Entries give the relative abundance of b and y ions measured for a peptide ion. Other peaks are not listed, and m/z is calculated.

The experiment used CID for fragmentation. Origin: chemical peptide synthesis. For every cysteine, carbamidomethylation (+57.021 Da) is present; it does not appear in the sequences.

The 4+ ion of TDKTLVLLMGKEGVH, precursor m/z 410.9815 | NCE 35
156.0768,8 y1; 217.0819,4 b2; 223.6159,1 b4(2+); 253.1269,2 y7(3+); 280.1579,4 b5(2+); 285.1557,2 y5(2+); 290.8216,7 y8(3+); 312.1666,3 y3
313.6665,10 y6(2+); 328.5163,33 y9(3+); 329.6921,17 b6(2+); 345.1768,4 b3; 361.5391,21 y10(3+); 379.1867,55 y7(2+); 386.2342,12 b7(2+); 399.2338,6 y11(3+)
435.7287,76 y8(2+); 441.2092,2 y4; 442.7762,3 b8(2+); 443.9197,3 b12(3+); 446.2245,3 b4; 462.9269,1 b13(3+); 475.6147,12 y13(3+); 492.2708,100 y9(2+)
495.9497,12 b14(3+); 508.2964,3 b9(2+); 513.9570,19 y14(3+); 541.8050,28 y10(2+); 559.3086,31 b5; 598.3470,1 y11(2+); 626.3256,6 y6; 658.3770,17 b6
665.3760,1 b12(2+); 693.8867,1 b13(2+); 757.3661,4 y7; 771.4611,5 b7

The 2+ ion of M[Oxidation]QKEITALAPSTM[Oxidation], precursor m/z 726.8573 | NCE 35
267.1009,7 y2; 354.1329,2 y3; 451.1857,100 y4; 466.2495,2 b8(2+); 522.2228,61 y5; 533.2388,1 b4; 550.2944,2 b10(2+); 635.3069,10 y6
644.3343,3 b12(2+); 646.3229,9 b5; 653.3396,2 y12(2+); 706.3440,5 y7; 747.3705,4 b6; 807.3917,4 y8; 818.4077,7 b7; 931.4918,37 b8
1002.5289,58 b9

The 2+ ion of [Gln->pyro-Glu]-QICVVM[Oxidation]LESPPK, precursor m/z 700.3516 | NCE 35
225.1234,3 b2; 244.1656,11 y2; 341.2183,100 y3; 385.1540,29 b3; 409.2098,9 y7(2+); 428.2504,78 y4; 458.7440,3 y8(2+); 484.2224,32 b4
508.2783,4 y9(2+); 557.2930,21 y5; 583.2908,38 b5; 588.2936,42 y10(2+); 644.8356,9 y11(2+); 670.3770,60 y6; 730.3262,32 b6; 817.4124,46 y7
843.4103,34 b7; 916.4808,50 y8; 972.4529,61 b8; 1015.5493,7 y9; 1059.4850,73 b9; 1156.5377,3 b10; 1253.5905,16 b11

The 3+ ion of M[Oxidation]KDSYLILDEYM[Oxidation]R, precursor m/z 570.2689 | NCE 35
175.1190,3 y1; 276.1376,3 b2; 322.1544,6 y2; 365.1472,5 y5(2+); 377.6756,9 b6(2+); 421.6893,39 y6(2+); 434.2177,64 b7(2+); 478.1966,17 b4
485.2177,28 y3; 490.7597,84 b8(2+); 534.7733,5 y8(2+); 548.2732,42 b9(2+); 612.7945,33 b10(2+); 614.2603,22 y4; 616.3050,2 y9(2+); 641.2599,5 b5
694.3261,7 b11(2+); 717.3345,7 y11(2+); 729.2872,100 y5; 754.3440,40 b6; 767.8438,18 b12(2+); 781.3820,2 y12(2+); 842.3713,41 y6; 867.4280,61 b7
955.4553,6 y7; 980.5121,4 b8

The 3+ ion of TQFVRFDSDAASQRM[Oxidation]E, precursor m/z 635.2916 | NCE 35
230.1135,10 b2; 295.0958,3 y2; 333.6474,7 y5(2+); 369.1660,6 y6(2+); 377.1819,4 b3; 404.6845,3 y7(2+); 447.7271,2 b7(2+); 451.1969,13 y3
476.2504,2 b4; 491.2431,2 b8(2+); 505.7140,3 y9(2+); 548.7565,13 b9(2+); 563.2275,1 y10(2+); 579.2555,16 y4; 584.2751,22 b10(2+); 619.7936,22 b11(2+)
663.3097,5 b12(2+); 666.2875,47 y5; 714.8123,6 y12(2+); 727.3389,9 b13(2+); 737.3246,23 y6; 764.3464,15 y13(2+); 779.4199,1 b6; 805.3895,17 b14(2+)
808.3618,6 y7; 837.8807,100 y14(2+); 878.9072,13 b15(2+); 894.4468,2 b7; 923.3887,2 y8; 981.4789,2 b8; 1010.4208,3 y9; 1096.5059,4 b9
1167.5430,5 b10; 1238.5801,3 b11

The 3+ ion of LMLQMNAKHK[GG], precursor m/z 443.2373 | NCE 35
245.1318,7 b2; 421.7187,3 y6(2+); 485.7480,5 y7(2+); 486.2745,2 b4; 542.2900,100 y8(2+); 607.8102,13 y9(2+)